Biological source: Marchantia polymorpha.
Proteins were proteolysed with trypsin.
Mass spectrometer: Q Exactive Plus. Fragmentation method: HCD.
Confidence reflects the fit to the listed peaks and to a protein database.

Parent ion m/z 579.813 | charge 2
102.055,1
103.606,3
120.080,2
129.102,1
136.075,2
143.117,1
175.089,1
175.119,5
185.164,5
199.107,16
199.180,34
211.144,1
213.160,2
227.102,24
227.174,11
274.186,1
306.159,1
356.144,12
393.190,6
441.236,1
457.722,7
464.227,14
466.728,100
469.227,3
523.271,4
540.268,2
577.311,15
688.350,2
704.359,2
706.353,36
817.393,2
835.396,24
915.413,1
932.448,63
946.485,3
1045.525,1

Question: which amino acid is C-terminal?
Arginine (R).

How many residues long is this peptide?
Length: 10 residues.

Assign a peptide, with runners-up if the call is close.
ILPEEIASMR
Confidence: 0.99

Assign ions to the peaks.
E immonium	102.055
y1	175.119
int PE-CO	199.107
a2	199.180
int LP	211.144
int PE	227.102
b2	227.174
y2	306.159
int PEE	356.144
y3	393.190
y8-H2O^2	457.722
y4	464.227
y8^2	466.728
int LPEE	469.227
y9^2	523.271
int PEEIA	540.268
y5	577.311
y6	706.353
y7	835.396
y8-NH3	915.413
y8	932.448
y9	1045.525

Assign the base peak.
Peak m/z 466.728 -> y8^2: the last 8 residues (PEEIASMR), charge 2+.

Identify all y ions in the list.
y1, y2, y3, y4, y5, y6, y7, y8 and y9.